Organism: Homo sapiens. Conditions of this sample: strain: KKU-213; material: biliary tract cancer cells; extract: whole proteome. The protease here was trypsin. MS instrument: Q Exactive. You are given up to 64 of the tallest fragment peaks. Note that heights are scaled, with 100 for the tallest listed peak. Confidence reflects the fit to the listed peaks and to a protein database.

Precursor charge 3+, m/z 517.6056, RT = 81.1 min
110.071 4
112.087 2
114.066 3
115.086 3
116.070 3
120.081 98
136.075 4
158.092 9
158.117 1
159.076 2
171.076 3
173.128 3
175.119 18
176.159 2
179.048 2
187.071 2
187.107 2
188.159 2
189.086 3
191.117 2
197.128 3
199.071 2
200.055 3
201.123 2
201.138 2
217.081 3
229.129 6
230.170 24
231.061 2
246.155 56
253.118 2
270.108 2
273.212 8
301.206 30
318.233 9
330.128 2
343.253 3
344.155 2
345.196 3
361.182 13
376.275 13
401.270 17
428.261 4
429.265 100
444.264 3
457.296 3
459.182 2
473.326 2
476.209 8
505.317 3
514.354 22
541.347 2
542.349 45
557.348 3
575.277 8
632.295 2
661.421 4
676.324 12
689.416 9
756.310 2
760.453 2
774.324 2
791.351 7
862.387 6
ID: [TMT6plex]-AQIFAN[Deamidated]TVDN[Deamidated]AR
ID confidence: firm
Other possibilities: none found
Modified residues: a TMT 6/10/11-plex tag on the N-terminus, deamidation on N6 and deamidation on N10 | Formula: C64[13C]4H108N17[15N]O23 | Bonds covered: 11 of 11 | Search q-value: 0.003 | From protein: Keratin, type I cytoskeletal 18 (KRT18, P05783) | Position in protein: 138-149 | Organism: Homo sapiens
What each peak is: 112.09 imm. R-NH3 | 120.08 imm. F | 158.09 y1-NH3 | 159.08 int AN[Deamidated]-CO | 173.13 int TV-CO | 175.12 y1 | 187.07 int AN[Deamidated] | 189.09 int N[Deamidated]T-CO | 199.07 int N[Deamidated]T-H2O | 201.12 int TV | 217.08 int N[Deamidated]T | 229.13 y2-NH3 | 230.17 tag ion | 231.06 int DN[Deamidated] | 246.16 y2 | 273.21 a1 | 301.21 b1 | 330.13 int VDN[Deamidated] | 344.16 y3-NH3 | 361.18 y3 | 401.27 a2 | 429.27 b2 | 459.18 y4-NH3 | 476.21 y4 | 514.35 a3 | 542.35 b3 | 575.28 y5 | 661.42 a4 | 676.32 y6 | 689.42 b4 | 760.45 b5 | 774.32 y7-NH3 | 791.35 y7 | 862.39 y8